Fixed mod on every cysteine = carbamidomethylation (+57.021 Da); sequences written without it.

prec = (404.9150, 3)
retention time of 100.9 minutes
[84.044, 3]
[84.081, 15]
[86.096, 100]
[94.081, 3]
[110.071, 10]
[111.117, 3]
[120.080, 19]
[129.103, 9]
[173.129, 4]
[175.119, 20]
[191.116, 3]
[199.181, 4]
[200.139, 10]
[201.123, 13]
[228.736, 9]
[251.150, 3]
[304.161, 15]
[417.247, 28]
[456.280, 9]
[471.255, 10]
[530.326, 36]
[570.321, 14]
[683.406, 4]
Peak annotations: 175.12 (y1 +R), 304.16 (y2 +E), 417.25 (y3 +L), 530.33 (y4 +L), 471.26 (b4), 570.32 (b5 +V), 683.41 (b6 +L), 200.14 (a2), 456.28 (int IKDV), 84.04 (immonium E-H2O), 84.08 (immonium K-NH3), 86.10 (immonium L/I)
Plausible peptides:
1. NIKDVLLLER (firm, 99%)
Molecular formula: C54H97N15O16 | Matched intensity: 77% | Measured neutral mass: 1211.723 Da | Stretches of unproven order: N1-D4

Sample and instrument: The sample was taken from Caenorhabditis elegans. Sample conditions: material: whole animals, neuronal proteins labelled by TurboID; genotype: pan-neuronal pkc-1(A160E) gain of function; pan-neuronal TurboID; time: young adult; extract: streptavidin-enriched proteins, total peptides. For digestion, trypsin was used. Fragmentation: HCD; instrument: Q Exactive HF.